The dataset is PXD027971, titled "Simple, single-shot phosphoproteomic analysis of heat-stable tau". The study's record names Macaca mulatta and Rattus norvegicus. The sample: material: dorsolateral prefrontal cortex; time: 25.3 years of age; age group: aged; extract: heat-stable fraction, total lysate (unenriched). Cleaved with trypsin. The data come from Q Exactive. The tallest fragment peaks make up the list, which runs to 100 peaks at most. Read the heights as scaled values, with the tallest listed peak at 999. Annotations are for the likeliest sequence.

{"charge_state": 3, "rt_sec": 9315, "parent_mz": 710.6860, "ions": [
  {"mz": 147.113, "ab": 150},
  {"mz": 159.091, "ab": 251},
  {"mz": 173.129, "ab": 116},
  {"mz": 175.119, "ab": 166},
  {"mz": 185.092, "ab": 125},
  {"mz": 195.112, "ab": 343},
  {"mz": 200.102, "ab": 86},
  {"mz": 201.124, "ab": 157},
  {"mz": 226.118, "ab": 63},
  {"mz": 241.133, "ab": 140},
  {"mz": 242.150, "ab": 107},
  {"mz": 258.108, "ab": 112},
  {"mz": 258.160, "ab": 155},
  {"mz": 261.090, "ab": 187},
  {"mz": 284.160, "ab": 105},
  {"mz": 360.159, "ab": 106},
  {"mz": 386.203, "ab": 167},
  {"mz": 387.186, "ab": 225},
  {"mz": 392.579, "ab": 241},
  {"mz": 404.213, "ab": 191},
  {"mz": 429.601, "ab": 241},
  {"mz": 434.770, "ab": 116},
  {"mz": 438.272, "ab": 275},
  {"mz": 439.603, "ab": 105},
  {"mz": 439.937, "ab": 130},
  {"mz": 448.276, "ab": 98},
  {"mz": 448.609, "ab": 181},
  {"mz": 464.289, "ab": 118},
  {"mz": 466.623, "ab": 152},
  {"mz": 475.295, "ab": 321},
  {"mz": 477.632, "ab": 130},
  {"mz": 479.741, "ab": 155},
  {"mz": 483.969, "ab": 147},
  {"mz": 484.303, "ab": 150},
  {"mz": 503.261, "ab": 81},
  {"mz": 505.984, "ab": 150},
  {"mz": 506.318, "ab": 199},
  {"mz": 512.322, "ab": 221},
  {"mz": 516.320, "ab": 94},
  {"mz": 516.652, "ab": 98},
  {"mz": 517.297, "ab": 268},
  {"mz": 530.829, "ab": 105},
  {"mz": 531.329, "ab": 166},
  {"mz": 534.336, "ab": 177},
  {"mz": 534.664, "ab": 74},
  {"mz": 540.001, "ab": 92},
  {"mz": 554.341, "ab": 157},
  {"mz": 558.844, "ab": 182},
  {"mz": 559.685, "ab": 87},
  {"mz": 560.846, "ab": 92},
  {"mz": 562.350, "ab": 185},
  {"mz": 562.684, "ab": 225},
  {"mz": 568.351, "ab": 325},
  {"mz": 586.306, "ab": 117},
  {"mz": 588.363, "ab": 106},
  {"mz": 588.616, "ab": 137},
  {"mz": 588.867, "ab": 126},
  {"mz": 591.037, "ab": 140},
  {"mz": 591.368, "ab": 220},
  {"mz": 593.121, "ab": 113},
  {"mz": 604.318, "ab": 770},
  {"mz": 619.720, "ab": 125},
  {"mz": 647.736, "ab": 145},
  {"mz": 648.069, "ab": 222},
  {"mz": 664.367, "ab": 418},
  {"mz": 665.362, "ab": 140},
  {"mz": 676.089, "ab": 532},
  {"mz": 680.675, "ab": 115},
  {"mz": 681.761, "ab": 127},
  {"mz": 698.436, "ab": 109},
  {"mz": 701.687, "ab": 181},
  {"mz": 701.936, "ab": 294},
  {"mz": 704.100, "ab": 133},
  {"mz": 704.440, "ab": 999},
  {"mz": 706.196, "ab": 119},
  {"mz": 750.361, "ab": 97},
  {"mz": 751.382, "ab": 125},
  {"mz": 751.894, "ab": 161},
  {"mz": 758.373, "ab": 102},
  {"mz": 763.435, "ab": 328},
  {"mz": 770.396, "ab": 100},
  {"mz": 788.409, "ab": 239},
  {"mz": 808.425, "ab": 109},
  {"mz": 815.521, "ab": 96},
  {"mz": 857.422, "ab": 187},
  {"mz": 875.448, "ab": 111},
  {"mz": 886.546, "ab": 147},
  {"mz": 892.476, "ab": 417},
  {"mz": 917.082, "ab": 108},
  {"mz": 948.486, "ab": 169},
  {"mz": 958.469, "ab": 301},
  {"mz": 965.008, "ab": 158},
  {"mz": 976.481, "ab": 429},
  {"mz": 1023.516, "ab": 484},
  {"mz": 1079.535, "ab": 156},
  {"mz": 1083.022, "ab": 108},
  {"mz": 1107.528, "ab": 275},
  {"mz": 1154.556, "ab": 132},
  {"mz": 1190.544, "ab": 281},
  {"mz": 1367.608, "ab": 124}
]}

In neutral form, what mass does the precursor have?
M = (m/z − 1.00728) × 3 = 2129.036 Da.

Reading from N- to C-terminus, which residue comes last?
Lysine (K).

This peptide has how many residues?
Number of residues: 18.

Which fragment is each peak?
{"604.32": "b5", "1023.52": "y8", "976.48": "b9", "664.37": "y5", "892.48": "y7", "763.44": "y6", "958.47": "b9-H2O", "1107.53": "b10", "517.30": "y4", "788.41": "b7", "387.19": "y3-NH3", "404.21": "y3", "857.42": "b8-H2O", "948.49": "a9", "386.20": "y3-H2O", "1079.54": "a10", "479.74": "b9-H2O++", "147.11": "y1", "1154.56": "y9", "1367.61": "b12", "586.31": "b5-H2O", "360.16": "MEV internal", "770.40": "b7-H2O", "503.26": "y8-H2O++"}

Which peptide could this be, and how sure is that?
RQAFTPSSTMMEVFLQEK
Estimated probability: 99%

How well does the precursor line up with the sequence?
The deviation from the calculated m/z of 710.6835 is +3.6 ppm.

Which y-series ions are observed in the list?
y1, y3, y4, y5, y6, y7, y8 and y9.

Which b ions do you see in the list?
b5, b7, b9, b10 and b12.

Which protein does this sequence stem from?
Ubiquitin associated protein 2 like (UBAP2L, A0A5F8AAG3, Macaca mulatta), residues 421 to 438 (not unique: other genes encoding it, 3).